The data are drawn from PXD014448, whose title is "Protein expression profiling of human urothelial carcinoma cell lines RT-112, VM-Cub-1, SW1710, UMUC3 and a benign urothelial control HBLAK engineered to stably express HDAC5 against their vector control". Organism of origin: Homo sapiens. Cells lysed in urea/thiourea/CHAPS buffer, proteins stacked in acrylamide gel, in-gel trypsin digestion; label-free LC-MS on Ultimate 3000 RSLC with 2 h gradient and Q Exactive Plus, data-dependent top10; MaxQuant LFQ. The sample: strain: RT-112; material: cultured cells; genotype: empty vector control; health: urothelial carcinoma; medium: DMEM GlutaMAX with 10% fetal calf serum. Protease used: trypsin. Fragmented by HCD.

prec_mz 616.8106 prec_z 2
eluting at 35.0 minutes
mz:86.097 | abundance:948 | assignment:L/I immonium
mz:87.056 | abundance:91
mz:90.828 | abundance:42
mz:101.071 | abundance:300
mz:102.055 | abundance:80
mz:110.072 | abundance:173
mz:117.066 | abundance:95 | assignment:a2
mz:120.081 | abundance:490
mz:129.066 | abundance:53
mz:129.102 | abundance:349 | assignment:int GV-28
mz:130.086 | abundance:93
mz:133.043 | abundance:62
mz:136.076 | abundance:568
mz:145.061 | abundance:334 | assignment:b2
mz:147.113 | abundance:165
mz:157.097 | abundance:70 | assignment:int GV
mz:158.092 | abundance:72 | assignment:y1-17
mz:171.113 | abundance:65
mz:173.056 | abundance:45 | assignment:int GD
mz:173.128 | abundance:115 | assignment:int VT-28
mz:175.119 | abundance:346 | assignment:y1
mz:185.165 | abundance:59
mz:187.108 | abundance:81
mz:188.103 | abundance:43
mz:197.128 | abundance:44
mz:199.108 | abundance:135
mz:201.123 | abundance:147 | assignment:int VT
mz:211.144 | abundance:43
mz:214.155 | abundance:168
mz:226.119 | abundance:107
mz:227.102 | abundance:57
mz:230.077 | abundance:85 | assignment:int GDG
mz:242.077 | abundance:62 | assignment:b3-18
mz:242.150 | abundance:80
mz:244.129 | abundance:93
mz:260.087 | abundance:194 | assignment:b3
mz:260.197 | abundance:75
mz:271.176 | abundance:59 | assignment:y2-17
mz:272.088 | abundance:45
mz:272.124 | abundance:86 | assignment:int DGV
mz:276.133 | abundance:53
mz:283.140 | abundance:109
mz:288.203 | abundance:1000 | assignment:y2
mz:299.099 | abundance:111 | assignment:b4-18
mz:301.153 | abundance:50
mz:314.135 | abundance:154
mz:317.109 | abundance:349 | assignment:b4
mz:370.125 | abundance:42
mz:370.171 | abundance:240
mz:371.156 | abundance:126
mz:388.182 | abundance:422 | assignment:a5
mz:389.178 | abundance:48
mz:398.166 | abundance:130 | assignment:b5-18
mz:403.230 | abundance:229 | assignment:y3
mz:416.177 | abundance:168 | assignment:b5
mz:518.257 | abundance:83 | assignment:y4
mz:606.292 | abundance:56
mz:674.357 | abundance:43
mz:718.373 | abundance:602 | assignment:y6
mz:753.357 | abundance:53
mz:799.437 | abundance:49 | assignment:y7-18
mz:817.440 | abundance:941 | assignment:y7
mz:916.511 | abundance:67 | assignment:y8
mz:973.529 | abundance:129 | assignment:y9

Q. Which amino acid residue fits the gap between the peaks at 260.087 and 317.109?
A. They sit 57.022 apart, and that matches glycine (G) (residue mass 57.021).

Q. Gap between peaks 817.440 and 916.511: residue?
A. The spacing of 99.071 matches valine (V), whose residue mass is 99.068.

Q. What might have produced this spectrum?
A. SGDGVVTVDDLR
How sure: 0.99
Other candidates: nothing close

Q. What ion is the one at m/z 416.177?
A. The ion observed at m/z 416.177 is b5. It represents the first 5 residues (SGDGV), charge 1+.

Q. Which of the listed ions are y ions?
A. y1, y2, y3, y4, y6, y7, y8 and y9.